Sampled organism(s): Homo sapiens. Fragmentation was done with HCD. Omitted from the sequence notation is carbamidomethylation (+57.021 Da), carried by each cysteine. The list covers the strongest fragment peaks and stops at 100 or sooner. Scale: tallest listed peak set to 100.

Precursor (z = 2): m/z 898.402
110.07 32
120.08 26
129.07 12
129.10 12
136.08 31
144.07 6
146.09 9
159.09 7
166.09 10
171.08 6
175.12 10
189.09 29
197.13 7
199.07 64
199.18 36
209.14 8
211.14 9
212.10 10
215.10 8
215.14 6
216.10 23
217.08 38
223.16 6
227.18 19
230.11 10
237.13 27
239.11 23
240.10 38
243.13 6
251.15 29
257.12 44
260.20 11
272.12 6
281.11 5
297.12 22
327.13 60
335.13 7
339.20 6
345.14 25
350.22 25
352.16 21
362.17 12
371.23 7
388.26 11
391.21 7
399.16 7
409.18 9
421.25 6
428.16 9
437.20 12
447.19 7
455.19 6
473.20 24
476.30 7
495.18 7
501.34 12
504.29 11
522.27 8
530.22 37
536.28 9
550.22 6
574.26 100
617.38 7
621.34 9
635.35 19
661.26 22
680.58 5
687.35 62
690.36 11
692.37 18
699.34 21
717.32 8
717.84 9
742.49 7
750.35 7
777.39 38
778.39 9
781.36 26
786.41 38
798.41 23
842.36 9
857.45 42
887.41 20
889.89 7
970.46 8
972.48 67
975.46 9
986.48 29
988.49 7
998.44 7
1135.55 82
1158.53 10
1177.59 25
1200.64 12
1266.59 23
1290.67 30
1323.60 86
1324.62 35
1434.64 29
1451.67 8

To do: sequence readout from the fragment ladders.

The neutral mass of the precursor (m/z 898.402, 2+) is 1794.789 Da.

Beginning at water plus a proton (19.018), read the y ions from the C-terminus:
y1 166.09: +147.07 = F
y2 281.11: +115.02 = D
y 437.20: +156.09 = a gap (could be R, or G + V, in either order)
y 574.26: +137.06 = H
y 687.35: +113.09 = L/I
y 786.41: +99.06 = V
y 857.45: +71.04 = A
y 972.48: +115.03 = D
y 1135.55: +163.07 = Y
y 1266.59: +131.04 = M
y 1323.60: +57.01 = G
y 1451.67: +128.07 = Q
The last y ion falls 344.13 short of MH+, which corresponds to an unresolved gap

The b-ion series, read from the N-terminus, with a start of 1.007 (one proton):
b2 217.08: +216.07 = a gap (could be D + T, or E + S, in either order)
b3 345.14: +128.06 = Q
b4 473.20: +128.06 = Q
b5 530.22: +57.02 = G
b6 661.26: +131.04 = M

Together the steps give [216.07]QQGMYDAVLH[156.09]DF, with each open stretch written as its mass. L = Leu or Ile.

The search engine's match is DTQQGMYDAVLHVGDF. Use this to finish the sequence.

216.07 Da is DT, whose residues add up to 216.075.
156.09 Da is VG, whose residues add up to 156.090.
The peptide's calculated mass is 1794.788 Da.

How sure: 0.99
Explained peaks: y1 at 166.09, y2 at 281.11, y4 at 437.20, y5 at 574.26, y6 at 687.35, y7 at 786.41, y8 at 857.45, y9 at 972.48, y10 at 1135.55, y11 at 1266.59, y12 at 1323.60, y13 at 1451.67, b2 at 217.08, b3 at 345.14, b4 at 473.20, b5 at 530.22, b6 at 661.26, y13-17 at 1434.64, y14-18(2+) at 781.36, b2-18 at 199.07, b3-18 at 327.13, b4-18 at 455.19, a2 at 189.09, precursor-17(2+) at 889.89, internal-HV-28 at 209.14, internal-TQ-18 at 212.10, internal-LH-28 at 223.16, internal-TQ at 230.11, internal-HV at 237.13, internal-LH at 251.15, internal-QQ at 257.12, internal-VGD at 272.12, internal-VLH at 350.22, internal-HVGD at 409.18, internal-AVLH at 421.25, imm(H) at 110.07, imm(F) at 120.08, imm(Y) at 136.08